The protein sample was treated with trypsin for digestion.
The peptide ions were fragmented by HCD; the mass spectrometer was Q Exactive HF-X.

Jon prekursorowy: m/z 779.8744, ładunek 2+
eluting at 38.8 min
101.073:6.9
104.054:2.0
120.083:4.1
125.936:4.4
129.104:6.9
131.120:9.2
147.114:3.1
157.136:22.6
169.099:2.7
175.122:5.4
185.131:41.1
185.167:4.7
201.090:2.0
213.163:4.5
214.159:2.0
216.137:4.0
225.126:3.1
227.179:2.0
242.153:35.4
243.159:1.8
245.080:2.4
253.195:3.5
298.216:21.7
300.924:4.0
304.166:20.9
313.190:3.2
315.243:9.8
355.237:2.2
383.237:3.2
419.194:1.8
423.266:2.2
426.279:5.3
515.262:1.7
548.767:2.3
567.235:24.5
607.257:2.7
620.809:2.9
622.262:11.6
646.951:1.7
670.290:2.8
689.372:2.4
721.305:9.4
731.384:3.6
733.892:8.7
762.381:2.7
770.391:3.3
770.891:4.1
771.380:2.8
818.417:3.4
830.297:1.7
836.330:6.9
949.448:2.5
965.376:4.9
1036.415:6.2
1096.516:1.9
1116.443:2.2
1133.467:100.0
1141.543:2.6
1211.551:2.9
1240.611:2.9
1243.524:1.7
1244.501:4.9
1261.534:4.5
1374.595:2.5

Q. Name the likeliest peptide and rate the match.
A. AILQPAEDNGMDER
Reliability: 99%

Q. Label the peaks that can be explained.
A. y10 (1133.467) | b2 (185.131) | int(LQ) (242.153) | y10++ (567.235) | a2 (157.136) | b3 (298.216) | y2 (304.166) | y11-H2O++ (622.262) | y6 (721.305) | imm. Q (101.073) | y7 (836.330) | y9 (1036.415) | y1 (175.122) | b4 (426.279) | y11-NH3 (1244.501) | y8 (965.376) | y11 (1261.534) | y5 (607.257) | int(PA) (169.099) | int(ED) (245.080) | y10-NH3 (1116.443) | int(ILQ) (355.237) | int(IL) (227.179) | int(LQ-CO) (214.159) | imm. M (104.054) | int(AE) (201.090) | y3 (419.194) | y11-H2O (1243.524)
Apparently also in the isolation window: IGETHDGASQMDFMEQEKER/3 at m/z 780.02, with y6 (818.417) | y7 (949.448) | y8 (1096.516) | y9 (1211.551)